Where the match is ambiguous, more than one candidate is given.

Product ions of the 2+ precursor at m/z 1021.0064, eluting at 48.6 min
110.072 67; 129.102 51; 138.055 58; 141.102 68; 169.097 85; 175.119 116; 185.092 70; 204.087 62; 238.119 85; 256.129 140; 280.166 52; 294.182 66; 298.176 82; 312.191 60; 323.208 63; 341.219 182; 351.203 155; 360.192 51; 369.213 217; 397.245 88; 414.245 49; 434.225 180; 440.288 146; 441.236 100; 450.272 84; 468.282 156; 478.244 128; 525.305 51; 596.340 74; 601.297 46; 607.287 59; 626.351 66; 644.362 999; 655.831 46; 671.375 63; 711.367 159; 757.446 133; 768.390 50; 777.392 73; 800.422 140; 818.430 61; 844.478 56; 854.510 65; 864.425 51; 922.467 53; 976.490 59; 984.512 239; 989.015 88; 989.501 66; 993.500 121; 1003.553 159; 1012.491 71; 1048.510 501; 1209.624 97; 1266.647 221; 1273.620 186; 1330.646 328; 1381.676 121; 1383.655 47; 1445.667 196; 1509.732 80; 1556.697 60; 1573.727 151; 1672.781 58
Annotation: 175.119 y1; 478.244 y4; 607.287 y5; 777.392 y7; 864.425 y8; 1048.510 y10; 1273.620 y12; 1330.646 y13; 1445.667 y14; 1573.727 y15; 169.097 b2; 256.129 b3; 369.213 b4; 468.282 b5; 596.340 b6; 711.367 b7; 768.390 b8; 993.500 b10; 414.245 y4-CH4SO; 800.422 y8-CH4SO; 984.512 y10-CH4SO; 1209.624 y12-CH4SO; 1266.647 y13-CH4SO; 1381.676 y14-CH4SO; 1509.732 y15-CH4SO; 1556.697 y15-NH3; 238.119 b3-H2O; 351.203 b4-H2O; 450.272 b5-H2O; 141.102 a2; 341.219 a4; 440.288 a5; 1012.491 precursor-NH3^2; 185.092 int(PS); 280.166 int(PSI-H2O); 298.176 int(PSI); 397.245 int(PSIV); 525.305 int(PSIVQ)
Leading candidate: APSIVQDGPQPSSGLEGM[Oxidation]VR
Match confidence: 99%
Molecular formula: C85H141N25O31S | Monoisotopic mass: 2039.9946 Da | Error: +1.8 ppm | Bonds covered: 13 of 19 | Protein's organism: Homo sapiens | Observed mass: 2039.998 Da

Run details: Organism(s): Homo sapiens. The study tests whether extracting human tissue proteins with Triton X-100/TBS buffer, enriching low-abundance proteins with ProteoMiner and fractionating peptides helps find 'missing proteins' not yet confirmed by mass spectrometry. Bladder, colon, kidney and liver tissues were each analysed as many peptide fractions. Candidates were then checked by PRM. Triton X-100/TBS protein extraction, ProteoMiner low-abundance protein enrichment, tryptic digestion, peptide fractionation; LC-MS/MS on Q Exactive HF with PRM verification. Experimental condition: material: bladder tissue; method: LC-MS/MS, Q Exactive HF. The protease here was trypsin. Fragment ions were generated by HCD.